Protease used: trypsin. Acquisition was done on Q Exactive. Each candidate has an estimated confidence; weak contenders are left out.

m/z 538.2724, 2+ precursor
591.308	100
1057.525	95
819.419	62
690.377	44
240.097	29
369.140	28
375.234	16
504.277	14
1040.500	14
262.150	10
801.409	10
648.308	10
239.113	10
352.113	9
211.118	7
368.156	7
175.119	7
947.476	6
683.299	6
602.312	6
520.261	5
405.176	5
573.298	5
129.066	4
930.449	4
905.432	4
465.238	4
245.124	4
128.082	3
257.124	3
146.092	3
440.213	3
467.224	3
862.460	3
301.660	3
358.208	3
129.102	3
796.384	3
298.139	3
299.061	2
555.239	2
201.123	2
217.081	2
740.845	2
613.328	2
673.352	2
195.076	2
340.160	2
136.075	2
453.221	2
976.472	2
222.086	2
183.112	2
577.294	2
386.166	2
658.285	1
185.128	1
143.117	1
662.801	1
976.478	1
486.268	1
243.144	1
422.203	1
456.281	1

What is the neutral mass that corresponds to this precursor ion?
First m/z − 1.00728, then × 2: 1074.530 Da.

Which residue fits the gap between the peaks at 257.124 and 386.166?
Gap 129.042: glutamate (E), residue mass 129.043.

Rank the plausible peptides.
1. QQEVSEISR (prob. 99%)

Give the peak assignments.
mz,ion
591.308,y5
819.419,y7
690.377,y6
240.097,b2-NH3
369.140,b3-NH3
375.234,y3
504.277,y4
262.150,y2
801.409,y7-H2O
239.113,b2-H2O
368.156,b3-H2O
175.119,y1
947.476,y8
683.299,b6-H2O
573.298,y5-H2O
930.449,y8-NH3
465.238,y8-H2O^2
245.124,y2-NH3
257.124,b2
467.224,b4-H2O
358.208,y3-NH3
796.384,b7-H2O
555.239,b5-NH3
201.123,internal-IS
217.081,internal-SE
673.352,y6-NH3
183.112,internal-IS-H2O
386.166,b3
486.268,y4-H2O

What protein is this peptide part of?
Replicative DNA helicase (dnaC_1, A0AB74Q1G1), residues 338 to 346; the same sequence is also encoded elsewhere (other genes: 5).